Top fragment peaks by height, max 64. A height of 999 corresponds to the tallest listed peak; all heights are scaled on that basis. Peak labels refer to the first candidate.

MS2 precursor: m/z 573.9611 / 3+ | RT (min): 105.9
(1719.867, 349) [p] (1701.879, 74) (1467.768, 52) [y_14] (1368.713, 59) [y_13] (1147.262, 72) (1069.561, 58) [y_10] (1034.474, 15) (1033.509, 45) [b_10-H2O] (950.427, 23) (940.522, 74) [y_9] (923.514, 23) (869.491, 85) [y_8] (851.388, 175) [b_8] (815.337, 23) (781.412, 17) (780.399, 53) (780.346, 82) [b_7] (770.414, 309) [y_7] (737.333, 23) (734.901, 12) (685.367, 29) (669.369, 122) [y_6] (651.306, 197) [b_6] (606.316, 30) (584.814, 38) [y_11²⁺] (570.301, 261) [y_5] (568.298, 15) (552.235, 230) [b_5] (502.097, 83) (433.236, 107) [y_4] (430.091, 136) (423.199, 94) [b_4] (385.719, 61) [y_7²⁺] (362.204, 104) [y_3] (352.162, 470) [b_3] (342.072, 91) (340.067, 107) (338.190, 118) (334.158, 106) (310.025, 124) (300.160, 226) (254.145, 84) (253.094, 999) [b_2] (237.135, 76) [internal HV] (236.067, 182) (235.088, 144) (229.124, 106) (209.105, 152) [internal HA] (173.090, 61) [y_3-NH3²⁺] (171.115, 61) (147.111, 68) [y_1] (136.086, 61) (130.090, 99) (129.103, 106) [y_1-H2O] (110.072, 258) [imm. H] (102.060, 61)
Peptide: DHVAEVEAVTVHASQK, 99%
Molecular formula: C73H118N22O26
Calculated monoisotopic mass: 1718.8588 Da
Explained intensity: 68%
Cleavages seen: 13 of 15
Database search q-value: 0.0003

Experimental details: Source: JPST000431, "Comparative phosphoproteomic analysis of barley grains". Cleaved with trypsin. Recorded on TripleTOF 5600.